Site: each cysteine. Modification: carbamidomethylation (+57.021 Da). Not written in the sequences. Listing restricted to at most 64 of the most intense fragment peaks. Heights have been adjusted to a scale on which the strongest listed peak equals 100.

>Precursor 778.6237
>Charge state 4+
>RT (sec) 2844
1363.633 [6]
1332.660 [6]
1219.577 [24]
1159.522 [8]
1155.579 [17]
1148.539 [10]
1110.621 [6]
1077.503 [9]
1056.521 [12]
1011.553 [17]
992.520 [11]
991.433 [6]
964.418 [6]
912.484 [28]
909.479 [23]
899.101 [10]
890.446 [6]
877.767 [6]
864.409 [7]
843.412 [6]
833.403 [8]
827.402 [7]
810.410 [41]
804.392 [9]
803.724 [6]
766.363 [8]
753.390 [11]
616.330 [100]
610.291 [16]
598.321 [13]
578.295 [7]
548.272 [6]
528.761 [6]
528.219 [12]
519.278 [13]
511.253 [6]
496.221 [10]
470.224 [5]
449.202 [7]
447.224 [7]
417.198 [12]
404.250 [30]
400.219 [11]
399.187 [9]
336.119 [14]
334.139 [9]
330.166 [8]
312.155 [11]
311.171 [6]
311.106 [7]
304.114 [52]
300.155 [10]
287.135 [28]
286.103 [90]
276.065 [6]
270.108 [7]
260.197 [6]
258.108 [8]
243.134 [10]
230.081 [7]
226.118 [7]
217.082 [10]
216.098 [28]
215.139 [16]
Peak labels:
y2	260.197
y4	404.250
y5	519.278
y6	616.330
y7	753.390
y8	810.410
y9	909.479
y10	1056.521
y10(2+)	528.761
y11	1219.577
y11(2+)	610.291
y12	1332.660
y15(2+)	833.403
y20(2+)	1148.539
y21(3+)	803.724
y22(3+)	827.402
y24(3+)	899.101
b3	304.114
b4	417.198
y6-H2O	598.321
y6-NH3(2+)	300.155
y10-CH4SO	992.520
y11-CH4SO	1155.579
y11-CH4SO(2+)	578.295
b3-H2O	286.103
b4-H2O	399.187
internal-EL-CO	215.139
internal-SQ	216.098
internal-SE	217.082
internal-EL	243.134
internal-PN(deam)G	270.108
internal-CD	276.065
internal-SQA	287.135
internal-YM(ox)	311.106
internal-SEL-H2O	312.155
internal-SEL	330.166
internal-DAF	334.139
internal-LSQA	400.219
internal-IDAF	447.224
internal-PN(deam)GSI	470.224
Sequence: SSELSQALCDNKIDAFIYM(ox)VGHPN(deam)GSIK [almost certain, 99%]
Modifications: oxidation on M19 and deamidation on N24
Error: -1.0 ppm
Intensity explained: 77%
Bonds covered: 16 of 27
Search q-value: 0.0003
Protein: Exported protein (VSAL_I0356, B6EL36)
Residues: 179-206
Protein's organism: Aliivibrio salmonicida

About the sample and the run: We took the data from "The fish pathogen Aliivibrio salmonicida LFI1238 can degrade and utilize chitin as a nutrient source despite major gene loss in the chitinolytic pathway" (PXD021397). Source organism: Aliivibrio salmonicida LFI1238. Recorded for this sample: strain: LFI1238; medium: minimal medium with 1% beta-chitin as sole carbon source; time: mid-exponential phase. Proteins were proteolysed with trypsin. Instrument used: Q Exactive. Fragmentation used: HCD.